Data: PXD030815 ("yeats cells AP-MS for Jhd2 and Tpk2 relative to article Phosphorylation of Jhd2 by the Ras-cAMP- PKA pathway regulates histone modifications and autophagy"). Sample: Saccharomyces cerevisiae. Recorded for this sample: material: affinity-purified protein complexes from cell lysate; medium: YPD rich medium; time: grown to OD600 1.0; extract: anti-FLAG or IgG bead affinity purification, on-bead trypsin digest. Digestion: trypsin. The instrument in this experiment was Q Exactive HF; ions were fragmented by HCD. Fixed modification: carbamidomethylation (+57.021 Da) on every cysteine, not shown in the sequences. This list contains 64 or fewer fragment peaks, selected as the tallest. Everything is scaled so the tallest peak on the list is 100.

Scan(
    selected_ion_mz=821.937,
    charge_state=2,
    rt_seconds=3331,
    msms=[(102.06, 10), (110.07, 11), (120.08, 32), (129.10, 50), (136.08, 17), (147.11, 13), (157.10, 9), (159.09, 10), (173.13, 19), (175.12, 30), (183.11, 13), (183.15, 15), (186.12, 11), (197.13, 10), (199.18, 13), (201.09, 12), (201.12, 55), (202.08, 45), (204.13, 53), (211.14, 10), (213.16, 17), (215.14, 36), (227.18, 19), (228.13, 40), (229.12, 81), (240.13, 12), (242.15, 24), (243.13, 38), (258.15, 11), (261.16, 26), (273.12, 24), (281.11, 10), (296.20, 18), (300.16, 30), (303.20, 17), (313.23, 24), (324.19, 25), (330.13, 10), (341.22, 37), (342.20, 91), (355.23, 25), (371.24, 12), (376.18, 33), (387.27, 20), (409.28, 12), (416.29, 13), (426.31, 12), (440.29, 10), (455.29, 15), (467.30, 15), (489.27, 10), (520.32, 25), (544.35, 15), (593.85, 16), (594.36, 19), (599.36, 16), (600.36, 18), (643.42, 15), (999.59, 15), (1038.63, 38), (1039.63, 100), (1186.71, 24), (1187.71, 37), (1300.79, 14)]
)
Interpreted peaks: 102.06 imm E, 129.10 y1-H2O, 147.11 y1, 186.12 y2-H2O, 202.08 b2, 204.13 y2, 273.12 b3, 303.20 y3, 416.29 y4, 544.35 y5, 643.42 y6, 999.59 y9
Top candidate: SNAEELEQVVQLVGK
Est. probability: 90%
Cleavages seen: 9 of 14; Protein: V-type proton ATPase catalytic subunit A (VMA1, P17255); Residues: 945-959; Organism: Saccharomyces cerevisiae; Cleavage: one end was not made by the enzyme